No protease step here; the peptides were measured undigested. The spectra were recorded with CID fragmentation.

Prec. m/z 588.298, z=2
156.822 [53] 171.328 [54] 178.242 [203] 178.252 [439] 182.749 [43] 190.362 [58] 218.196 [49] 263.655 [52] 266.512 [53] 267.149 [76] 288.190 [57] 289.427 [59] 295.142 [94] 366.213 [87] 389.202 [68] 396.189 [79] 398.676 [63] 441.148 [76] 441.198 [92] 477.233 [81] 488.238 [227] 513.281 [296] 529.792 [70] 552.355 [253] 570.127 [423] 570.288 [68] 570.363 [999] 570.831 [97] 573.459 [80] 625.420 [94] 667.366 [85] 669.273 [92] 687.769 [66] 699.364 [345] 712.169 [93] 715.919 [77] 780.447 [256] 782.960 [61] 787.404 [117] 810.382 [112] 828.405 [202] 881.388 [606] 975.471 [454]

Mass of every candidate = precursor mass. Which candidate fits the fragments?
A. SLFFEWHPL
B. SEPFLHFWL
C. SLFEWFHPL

SLFEWFHPL, option C. The b and y ions that match come to 5 for A, 0 for B and 8 for C.

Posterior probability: 99%
Fragment ions: y7 975.471 | y5 699.364 | y4 513.281 | y7 2+ 488.238 | y6 828.405 | b6 810.382 | y3 366.213 | b4 477.233